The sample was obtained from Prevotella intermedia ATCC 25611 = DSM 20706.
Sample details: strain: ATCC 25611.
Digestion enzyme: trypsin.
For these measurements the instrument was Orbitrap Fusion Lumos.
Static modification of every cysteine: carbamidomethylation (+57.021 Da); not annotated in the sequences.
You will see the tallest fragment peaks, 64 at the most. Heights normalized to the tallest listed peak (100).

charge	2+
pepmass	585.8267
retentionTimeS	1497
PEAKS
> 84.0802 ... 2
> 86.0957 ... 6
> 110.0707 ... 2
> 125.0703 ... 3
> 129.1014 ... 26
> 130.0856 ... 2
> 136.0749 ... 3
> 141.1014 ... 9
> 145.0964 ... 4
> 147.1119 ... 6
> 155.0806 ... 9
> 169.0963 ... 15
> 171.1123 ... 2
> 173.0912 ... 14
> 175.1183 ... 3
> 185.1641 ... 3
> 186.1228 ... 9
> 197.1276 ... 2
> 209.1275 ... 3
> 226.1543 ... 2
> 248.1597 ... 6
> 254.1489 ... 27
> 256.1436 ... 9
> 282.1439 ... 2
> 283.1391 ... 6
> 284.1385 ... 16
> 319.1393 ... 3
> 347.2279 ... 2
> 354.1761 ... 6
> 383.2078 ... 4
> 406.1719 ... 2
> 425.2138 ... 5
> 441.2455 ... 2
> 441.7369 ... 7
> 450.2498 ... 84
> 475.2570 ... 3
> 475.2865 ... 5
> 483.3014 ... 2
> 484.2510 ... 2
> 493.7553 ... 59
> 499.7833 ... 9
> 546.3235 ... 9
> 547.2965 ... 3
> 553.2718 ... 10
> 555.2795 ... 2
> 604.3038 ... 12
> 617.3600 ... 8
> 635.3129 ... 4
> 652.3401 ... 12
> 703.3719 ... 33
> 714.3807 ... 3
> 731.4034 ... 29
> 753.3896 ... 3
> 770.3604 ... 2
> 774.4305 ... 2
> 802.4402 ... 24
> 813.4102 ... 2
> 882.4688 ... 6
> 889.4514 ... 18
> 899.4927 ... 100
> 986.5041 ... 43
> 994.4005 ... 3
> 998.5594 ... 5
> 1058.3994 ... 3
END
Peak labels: y(1) +K (147.11), y(2) +T (248.16), y(3) +V (347.23), y(4) +Q (475.29), y(5) +A (546.32), y(6) +A (617.36), y(7) +N (731.40), y(8) +A (802.44), y(9) +P (899.49), y(9)²⁺ (450.25), y(10) +V (998.56), y(10)²⁺ (499.78), b(2) +AT (173.09), y(1)-H2O (129.10), y(1)-NH3 (130.09), y(7)-NH3 (714.38), y(9)-NH3 (882.47), y(9)-H2O²⁺ (441.25), y(9)-NH3²⁺ (441.74), b(2)-H2O (155.08), b(3)-H2O (254.15), a(2) (145.10), internal-PA-CO (141.10), internal-PA (169.10), internal-VP (197.13), internal-PAN (283.14), internal-PANA (354.18), internal-PANAA (425.21), internal-PANAAQ (553.27), imm. K-NH3 (84.08)
Proposed sequence: ATVPANAAQVTK
Probability: 99%
Monoisotopic mass: 1169.6404 Da; Explained intensity: 61%; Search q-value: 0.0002